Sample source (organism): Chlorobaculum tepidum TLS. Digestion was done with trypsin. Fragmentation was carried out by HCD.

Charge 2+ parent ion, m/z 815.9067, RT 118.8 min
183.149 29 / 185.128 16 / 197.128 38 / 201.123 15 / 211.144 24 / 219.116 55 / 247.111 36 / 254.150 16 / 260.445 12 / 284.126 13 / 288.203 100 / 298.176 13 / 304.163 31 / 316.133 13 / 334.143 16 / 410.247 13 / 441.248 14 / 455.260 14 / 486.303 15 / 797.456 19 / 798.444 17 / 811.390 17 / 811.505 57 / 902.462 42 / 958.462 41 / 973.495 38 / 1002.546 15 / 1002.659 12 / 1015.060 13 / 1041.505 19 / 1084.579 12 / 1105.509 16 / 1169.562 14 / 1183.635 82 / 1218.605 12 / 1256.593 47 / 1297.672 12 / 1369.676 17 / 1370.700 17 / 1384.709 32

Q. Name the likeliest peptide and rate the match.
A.
1. M[+15.9949]VSNPLALELQDER: confident

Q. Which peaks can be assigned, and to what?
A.
- y10, 1183.64
- a2, 219.12
- y7, 902.46
- y8, 973.50
- b2, 247.11
- y12, 1384.71
- y2, 304.16
- b3, 334.14
- b3-H2O, 316.13
- y11, 1297.67
- b10, 1084.58